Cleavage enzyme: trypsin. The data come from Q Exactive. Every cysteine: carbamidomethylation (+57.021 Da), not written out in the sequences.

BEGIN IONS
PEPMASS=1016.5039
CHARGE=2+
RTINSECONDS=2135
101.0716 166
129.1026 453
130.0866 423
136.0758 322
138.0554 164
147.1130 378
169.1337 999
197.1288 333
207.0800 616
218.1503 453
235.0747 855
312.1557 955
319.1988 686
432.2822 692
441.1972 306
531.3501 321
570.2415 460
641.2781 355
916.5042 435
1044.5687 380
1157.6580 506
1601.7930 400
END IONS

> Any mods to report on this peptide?
Yes, modified as follows: oxidation on M1.

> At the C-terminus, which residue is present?
Lysine, written K.

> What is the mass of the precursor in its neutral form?
The value is 2030.993 Da, the product of (m/z − 1.00728) and 2.

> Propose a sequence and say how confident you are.
M[Oxidation]SPVDEEALQEQQVLTAK
Estimated probability: 99%
Other contenders: none

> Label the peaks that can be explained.
169.13 is PV-CO internal; 312.16 is PVD internal; 235.07 is b(2); 432.28 is y(4); 319.20 is y(3); 207.08 is a(2); 1157.66 is y(10); 570.24 is PVDEE internal; 129.10 is y(1)-H2O; 218.15 is y(2); 916.50 is y(8); 130.09 is y(1)-NH3; 1601.79 is y(14); 1044.57 is y(9); 147.11 is y(1); 641.28 is PVDEEA internal; 197.13 is PV internal; 531.35 is y(5); 441.20 is PVDE internal; 101.07 is immonium Q

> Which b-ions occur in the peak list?
b2.

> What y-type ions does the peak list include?
y1, y2, y3, y4, y5, y8, y9, y10 and y14.

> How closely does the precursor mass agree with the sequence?
Calculated m/z: 1016.4988; error: +5.0 ppm.

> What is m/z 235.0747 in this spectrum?
The peak at m/z 235.0747 is the ion b(2), which here means the first 2 residues (MS), charge 1+.